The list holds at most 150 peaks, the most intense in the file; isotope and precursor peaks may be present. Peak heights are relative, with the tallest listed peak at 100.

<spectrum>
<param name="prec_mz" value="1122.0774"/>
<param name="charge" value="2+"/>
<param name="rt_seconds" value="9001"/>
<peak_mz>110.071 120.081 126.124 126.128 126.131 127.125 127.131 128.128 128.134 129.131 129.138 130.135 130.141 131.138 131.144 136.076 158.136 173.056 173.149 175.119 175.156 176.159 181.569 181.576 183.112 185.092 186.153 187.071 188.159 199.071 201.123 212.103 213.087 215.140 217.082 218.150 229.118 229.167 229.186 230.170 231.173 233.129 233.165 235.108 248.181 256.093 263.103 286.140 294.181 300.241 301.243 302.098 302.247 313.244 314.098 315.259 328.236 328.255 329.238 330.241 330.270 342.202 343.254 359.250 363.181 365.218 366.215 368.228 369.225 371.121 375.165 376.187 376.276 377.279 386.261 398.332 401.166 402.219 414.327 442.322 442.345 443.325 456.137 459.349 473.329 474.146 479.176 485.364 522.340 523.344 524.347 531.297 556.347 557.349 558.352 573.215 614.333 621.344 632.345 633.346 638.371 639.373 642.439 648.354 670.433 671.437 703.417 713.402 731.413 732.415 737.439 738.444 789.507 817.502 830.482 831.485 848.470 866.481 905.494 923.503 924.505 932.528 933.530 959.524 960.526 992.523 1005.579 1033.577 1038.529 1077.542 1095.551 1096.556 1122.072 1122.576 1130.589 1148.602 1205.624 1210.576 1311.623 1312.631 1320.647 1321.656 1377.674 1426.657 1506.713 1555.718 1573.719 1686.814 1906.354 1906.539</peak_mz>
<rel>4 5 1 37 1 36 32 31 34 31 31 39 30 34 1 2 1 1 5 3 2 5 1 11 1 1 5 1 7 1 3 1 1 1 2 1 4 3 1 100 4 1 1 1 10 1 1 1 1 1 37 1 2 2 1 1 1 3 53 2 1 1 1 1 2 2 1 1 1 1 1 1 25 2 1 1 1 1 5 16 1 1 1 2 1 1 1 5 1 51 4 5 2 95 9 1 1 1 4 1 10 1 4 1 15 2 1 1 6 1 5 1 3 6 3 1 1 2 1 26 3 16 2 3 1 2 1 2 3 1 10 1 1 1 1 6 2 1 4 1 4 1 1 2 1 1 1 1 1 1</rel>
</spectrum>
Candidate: [TMT6plex]-VIDIFDTDGN[Deamidated]GEVDFK[TMT6plex] 0.99
Elemental formula: C95[13C]8H157N19[15N]2O34
Theoretical neutral mass: 2242.1411 Da
Mass error: -0.4 ppm
Share of listed intensity explained: 87%
Backbone bonds with an ion: 15 of 15
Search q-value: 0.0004
Stretches of unproven order: none
Peak assignments: [(230.170, "cleaved tag"), (557.349, "b3"), (329.238, "b1"), (523.344, "y2"), (130.135, "tag reporter"), (301.243, "a1"), (126.128, "tag reporter"), (127.125, "tag reporter"), (131.138, "tag reporter"), (128.134, "tag reporter"), (127.131, "tag reporter"), (129.131, "tag reporter"), (129.138, "tag reporter"), (128.128, "tag reporter"), (130.141, "tag reporter"), (923.503, "y6"), (376.276, "y1"), (932.528, "b6"), (442.322, "b2"), (670.433, "b4"), (638.371, "y3"), (1095.551, "y8"), (558.352, "b3 isotope"), (817.502, "b5"), (1148.602, "b8"), (120.081, "immonium F"), (414.327, "a2"), (737.439, "y4"), (1320.647, "b10"), (524.347, "y2 isotope"), (1311.623, "y10"), (229.118, "int. ID"), (642.439, "a4"), (231.173, "cleaved tag isotope"), (201.123, "int. ID-CO"), (1038.529, "y7"), (789.507, "a5"), (924.505, "y6 isotope"), (933.530, "b6 isotope"), (217.082, "int. DT"), (330.241, "b1 isotope"), (866.481, "y5"), (1426.657, "y11"), (671.437, "b4 isotope"), (1205.624, "b9"), (302.247, "a1 isotope"), (1033.577, "b7"), (377.279, "y1 isotope"), (443.325, "b2 isotope"), (1210.576, "y9"), (199.071, "int. DT-H2O"), (1096.556, "y8 isotope"), (639.373, "y3 isotope"), (342.202, "int. IDI"), (376.187, "int. DIF"), (302.098, "int. N[Deamidated]GE"), (1506.713, "b12"), (1573.719, "y12"), (359.250, "y1-NH3"), (621.344, "y3-NH3"), (905.494, "y6-H2O"), (401.166, "int. N[Deamidated]GEV"), (1312.631, "y10 isotope"), (1122.072, "precursor 2+"), (1077.542, "y8-H2O"), (1686.814, "y13"), (126.124, "tag reporter"), (263.103, "int. FD"), (1130.589, "b8-H2O"), (1321.656, "b10 isotope"), (131.144, "tag reporter"), (1005.579, "a7"), (1122.576, "precursor 2+ isotope"), (738.444, "y4 isotope"), (126.131, "tag reporter"), (479.176, "int. FDTD"), (235.108, "int. FD-CO"), (187.071, "int. GE"), (1377.674, "b11"), (173.056, "int. DG"), (848.470, "y5-H2O"), (286.140, "int. GEV"), (1555.718, "y12-H2O")]

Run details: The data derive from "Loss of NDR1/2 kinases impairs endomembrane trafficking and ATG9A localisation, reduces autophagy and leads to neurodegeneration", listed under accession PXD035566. Species of origin: Mus musculus. The sample: strain: C57BL/6J background; material: hippocampus; time: postnatal day 20; extract: total proteome (phospho-enrichment flow-through), high-pH reversed-phase fraction; tmt mix: 5 control and 5 Ndr1/2 double knockout hippocampi; fraction: high-pH fraction 4. Protein digestion was performed with trypsin. Acquisition: HCD on Orbitrap Eclipse.